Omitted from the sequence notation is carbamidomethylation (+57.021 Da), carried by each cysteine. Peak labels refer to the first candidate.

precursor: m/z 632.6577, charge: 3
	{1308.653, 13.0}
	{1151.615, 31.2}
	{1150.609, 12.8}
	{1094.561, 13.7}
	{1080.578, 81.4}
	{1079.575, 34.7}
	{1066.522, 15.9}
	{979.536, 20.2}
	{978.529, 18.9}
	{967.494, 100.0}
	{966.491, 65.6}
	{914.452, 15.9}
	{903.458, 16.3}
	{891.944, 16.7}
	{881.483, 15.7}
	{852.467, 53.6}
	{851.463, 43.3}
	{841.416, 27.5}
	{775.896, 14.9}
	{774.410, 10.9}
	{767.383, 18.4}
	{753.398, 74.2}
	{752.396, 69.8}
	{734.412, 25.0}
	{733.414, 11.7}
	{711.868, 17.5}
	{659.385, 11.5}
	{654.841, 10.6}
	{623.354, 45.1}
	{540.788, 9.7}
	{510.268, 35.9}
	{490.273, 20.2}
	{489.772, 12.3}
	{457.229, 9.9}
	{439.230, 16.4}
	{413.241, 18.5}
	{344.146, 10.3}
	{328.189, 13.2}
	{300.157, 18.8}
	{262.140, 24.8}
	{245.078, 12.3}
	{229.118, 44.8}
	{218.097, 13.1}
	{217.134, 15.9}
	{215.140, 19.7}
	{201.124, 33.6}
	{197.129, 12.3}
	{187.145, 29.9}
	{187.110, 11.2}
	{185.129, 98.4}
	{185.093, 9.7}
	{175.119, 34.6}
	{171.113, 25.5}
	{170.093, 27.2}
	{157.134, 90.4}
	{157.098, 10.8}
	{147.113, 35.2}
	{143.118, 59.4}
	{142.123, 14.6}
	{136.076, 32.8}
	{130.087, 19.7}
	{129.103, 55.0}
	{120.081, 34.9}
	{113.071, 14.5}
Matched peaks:
- y1, 147.113
- y2, 262.140
- y9, 1080.578
- y9^2, 540.788
- y11^2, 654.841
- y12^2, 711.868
- y13^2, 775.896
- y14^2, 841.416
- y15^2, 891.944
- b2, 215.140
- y1-H2O, 129.103
- y1-NH3, 130.087
- y13-NH3^2, 767.383
- b2-H2O, 197.129
- a2, 187.145
- int(LN[+0.9840]D), 344.146
- imm(Y), 136.076
Putative IDs:
1. ITMQNLN[+0.9840]DRLASYLDK	50%
2. LTMQNLN[+0.9840]DRLASYLDK	45%
Neutral mass: 1894.951 Da

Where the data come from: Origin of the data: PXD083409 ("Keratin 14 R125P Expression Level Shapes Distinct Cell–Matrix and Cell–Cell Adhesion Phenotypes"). The biological source of the sample is Homo sapiens. The sample: material: integrin adhesion complexes from keratinocytes; time: 72 h culture; extract: DTBP-crosslinked integrin adhesion complex isolation, in-gel trypsin digestion. The peptides come from proteins digested with trypsin. Note that the instrument was Q Exactive HF.